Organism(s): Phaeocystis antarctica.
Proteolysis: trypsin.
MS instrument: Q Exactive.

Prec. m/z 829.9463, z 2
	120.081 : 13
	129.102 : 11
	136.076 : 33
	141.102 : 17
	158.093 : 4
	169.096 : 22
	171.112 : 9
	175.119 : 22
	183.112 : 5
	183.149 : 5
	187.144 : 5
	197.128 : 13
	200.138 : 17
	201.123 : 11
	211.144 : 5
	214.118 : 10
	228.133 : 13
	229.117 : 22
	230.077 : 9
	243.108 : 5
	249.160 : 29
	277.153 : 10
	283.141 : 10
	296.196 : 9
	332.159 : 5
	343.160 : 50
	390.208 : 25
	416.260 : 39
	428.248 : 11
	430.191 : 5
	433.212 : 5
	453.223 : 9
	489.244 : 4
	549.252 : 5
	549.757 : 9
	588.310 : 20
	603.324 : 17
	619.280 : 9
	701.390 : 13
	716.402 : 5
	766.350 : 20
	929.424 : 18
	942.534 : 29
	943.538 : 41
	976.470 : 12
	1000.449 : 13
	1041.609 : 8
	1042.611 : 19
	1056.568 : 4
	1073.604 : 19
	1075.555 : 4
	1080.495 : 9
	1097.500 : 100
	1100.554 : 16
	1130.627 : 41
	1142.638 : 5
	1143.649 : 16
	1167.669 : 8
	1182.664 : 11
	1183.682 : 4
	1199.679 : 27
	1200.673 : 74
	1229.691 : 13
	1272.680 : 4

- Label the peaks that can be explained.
  175.12	y1
433.21	y5
603.32	y7
716.40	y8
1073.60	y11
1130.63	y12
1229.69	y13
214.12	b2
430.19	b4
1056.57	b10
158.09	y1-NH3
283.14	b3-H2O
120.08	imm(F)

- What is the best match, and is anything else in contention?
  VNSEVGPFLLGIGGGSR
Est. probability: 0.99
Probably co-isolated: YLGETVNQAVITVPAYFNDSQR (3+, m/z 829.08): b2 277.15, y3 390.21, y5 619.28, b9 976.47, y8 1000.45, y9 1097.50